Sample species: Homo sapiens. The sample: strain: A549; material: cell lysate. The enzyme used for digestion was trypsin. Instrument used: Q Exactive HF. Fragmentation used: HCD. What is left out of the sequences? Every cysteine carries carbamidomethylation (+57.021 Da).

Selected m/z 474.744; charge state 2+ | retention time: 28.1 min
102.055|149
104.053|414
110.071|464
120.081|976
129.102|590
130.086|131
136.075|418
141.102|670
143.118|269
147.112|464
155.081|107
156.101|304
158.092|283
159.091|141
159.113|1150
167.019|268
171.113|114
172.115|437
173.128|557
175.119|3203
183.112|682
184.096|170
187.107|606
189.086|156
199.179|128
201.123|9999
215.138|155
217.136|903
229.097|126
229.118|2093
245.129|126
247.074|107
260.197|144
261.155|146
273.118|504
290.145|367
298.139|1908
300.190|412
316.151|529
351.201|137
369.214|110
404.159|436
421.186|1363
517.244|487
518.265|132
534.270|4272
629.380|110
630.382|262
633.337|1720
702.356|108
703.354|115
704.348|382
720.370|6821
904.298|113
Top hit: DLSVLMDR
Est. probability: 99%
Competing matches: nothing close
Mods: none | Chemical formula: C39H69N11O14S | Matched intensity: 81% | Backbone bonds with an ion: 6 of 7 | From protein: Nucleolar pre-ribosomal-associated protein 1 (URB1, O60287) | Residues: 1337-1344 | Protein's organism: Homo sapiens | Order not fixed by the main ion series: D1-L2
What each peak is:
- 201.123: a2
- 720.370: y6
- 534.270: y4
- 175.119: y1
- 229.118: b2
- 298.139: b3-H2O
- 633.337: y5
- 421.186: y3
- 159.113: internal SV-CO
- 217.136: internal LM-CO
- 187.107: internal SV
- 316.151: b3
- 273.118: y2-NH3
- 517.244: y4-NH3
- 404.159: y3-NH3
- 104.053: immonium M
- 300.190: internal LSV
- 290.145: y2
- 158.092: y1-NH3
- 245.129: internal LM
- 702.356: y6-H2O
- 247.074: internal MD